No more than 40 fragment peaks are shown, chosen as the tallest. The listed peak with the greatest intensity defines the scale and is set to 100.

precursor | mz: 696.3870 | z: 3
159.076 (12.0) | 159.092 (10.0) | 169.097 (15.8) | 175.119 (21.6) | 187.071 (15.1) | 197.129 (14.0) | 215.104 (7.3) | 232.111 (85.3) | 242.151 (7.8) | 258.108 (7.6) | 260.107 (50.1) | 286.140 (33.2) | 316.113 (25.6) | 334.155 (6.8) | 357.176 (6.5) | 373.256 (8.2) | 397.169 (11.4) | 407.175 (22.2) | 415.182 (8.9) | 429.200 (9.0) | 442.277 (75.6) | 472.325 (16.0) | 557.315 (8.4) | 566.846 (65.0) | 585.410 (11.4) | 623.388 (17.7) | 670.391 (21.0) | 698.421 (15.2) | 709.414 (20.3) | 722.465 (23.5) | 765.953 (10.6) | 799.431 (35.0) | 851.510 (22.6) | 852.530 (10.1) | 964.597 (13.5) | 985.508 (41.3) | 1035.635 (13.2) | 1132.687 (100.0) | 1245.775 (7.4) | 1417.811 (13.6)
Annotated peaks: 175.12 y1 +R; 373.26 y3 +VV; 472.33 y4 +V; 585.41 y5 +I; 722.47 y6 +H; 851.51 y7 +E; 964.60 y8 +L; 1035.64 y9 +A; 1132.69 y10 +P; 566.85 y10²⁺; 1245.78 y11 +L; 623.39 y11²⁺; 1417.81 y13 +GD; 709.41 y13²⁺; 765.95 y14²⁺ +L; 242.15 b3 +AAV; 357.18 b4 +D; 159.08 int DA-CO; 169.10 int PA; 187.07 int DA; 215.10 int VD; 286.14 int AVD; 316.11 int DAE; 415.18 int VDAE; 429.20 int DAEL
Possible sequences:
1. AAVDAELGDLPALEHIVVVR (0.99)
Elemental formula: C93H155N25O29
Calculated mass: 2086.1423 Da
Bonds covered: 14 of 19
Protein's organism: Frankia alni
Observed mass: 2086.139 Da
Stretches of unproven order: A1-V3, A5-E6, G8-D9

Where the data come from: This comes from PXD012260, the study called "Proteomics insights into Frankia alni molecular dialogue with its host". organism=Frankia alni ACN14a. Conditions of this sample: strain: ACN14a. The proteins were cleaved with trypsin. Acquisition instrument: Q Exactive.